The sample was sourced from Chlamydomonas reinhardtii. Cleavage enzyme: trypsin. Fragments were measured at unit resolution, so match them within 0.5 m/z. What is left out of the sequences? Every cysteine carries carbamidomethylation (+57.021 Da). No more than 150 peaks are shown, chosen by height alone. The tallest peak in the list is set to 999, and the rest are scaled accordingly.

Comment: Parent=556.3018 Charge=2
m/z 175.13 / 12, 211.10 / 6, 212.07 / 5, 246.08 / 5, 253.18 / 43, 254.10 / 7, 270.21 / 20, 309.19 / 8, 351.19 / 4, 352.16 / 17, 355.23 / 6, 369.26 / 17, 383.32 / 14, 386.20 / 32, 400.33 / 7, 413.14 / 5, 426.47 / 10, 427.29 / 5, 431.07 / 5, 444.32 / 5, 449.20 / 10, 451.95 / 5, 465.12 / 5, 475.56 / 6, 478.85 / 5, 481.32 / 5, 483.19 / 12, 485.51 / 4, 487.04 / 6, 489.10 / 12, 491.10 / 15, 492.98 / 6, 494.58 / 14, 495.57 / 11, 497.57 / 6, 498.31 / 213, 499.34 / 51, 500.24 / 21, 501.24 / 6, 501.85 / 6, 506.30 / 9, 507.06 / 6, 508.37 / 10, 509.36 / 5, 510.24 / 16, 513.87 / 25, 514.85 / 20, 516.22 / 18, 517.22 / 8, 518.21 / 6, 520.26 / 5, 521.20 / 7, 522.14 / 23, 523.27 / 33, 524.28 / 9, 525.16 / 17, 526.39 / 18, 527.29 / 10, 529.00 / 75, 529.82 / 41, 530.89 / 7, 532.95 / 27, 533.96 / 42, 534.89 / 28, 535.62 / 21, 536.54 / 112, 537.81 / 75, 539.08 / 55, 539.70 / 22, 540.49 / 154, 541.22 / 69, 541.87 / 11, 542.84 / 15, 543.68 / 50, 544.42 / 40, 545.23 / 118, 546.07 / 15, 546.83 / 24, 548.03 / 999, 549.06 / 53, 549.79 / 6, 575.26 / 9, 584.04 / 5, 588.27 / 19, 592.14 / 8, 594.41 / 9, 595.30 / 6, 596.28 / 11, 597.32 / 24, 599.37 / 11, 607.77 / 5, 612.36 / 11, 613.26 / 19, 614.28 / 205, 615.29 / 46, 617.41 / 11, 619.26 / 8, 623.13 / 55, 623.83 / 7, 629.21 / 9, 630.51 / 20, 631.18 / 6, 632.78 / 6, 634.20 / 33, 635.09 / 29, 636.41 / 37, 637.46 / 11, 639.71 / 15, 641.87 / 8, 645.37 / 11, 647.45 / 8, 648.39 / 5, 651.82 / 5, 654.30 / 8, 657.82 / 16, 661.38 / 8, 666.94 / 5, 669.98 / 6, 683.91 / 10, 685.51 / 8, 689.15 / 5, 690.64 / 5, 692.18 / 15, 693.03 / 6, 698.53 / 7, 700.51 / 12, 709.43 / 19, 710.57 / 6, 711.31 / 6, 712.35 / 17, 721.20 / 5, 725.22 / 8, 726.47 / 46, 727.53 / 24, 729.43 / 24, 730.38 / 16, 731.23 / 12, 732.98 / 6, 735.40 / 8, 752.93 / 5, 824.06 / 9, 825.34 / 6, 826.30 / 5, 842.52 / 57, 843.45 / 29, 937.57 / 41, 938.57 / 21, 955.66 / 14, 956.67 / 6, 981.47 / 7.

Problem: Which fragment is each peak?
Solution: 386.20 is y3 +PNR; 614.28 is y5 +NN; 729.43 is y6 +D; 842.52 is y7 +L; 270.21 is b2 +IR; 498.31 is b4 +LD; 726.47 is b6 +NN; 937.57 is b8 +PN; 597.32 is y5-NH3; 253.18 is b2-NH3; 499.34 is b4 M+1; 615.29 is y5 M+1; 727.53 is b6 M+1; 843.45 is y7 M+1; 938.57 is b8 M+1

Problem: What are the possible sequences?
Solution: {"IRLDNNPNR": "near certain, 99%"}

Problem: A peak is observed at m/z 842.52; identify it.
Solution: The peak at m/z 842.52 is assigned to y7, which represents the last 7 residues (LDNNPNR), charge 1+.

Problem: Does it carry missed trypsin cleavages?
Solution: Total missed: 1 (after R2).

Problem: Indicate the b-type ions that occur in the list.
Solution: b2, b4, b6 and b8.

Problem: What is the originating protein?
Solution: Low-CO2 inducible protein LCIB (LciB, Q75NZ2), residues 412 to 420; the same sequence is also encoded elsewhere (other genes: 1).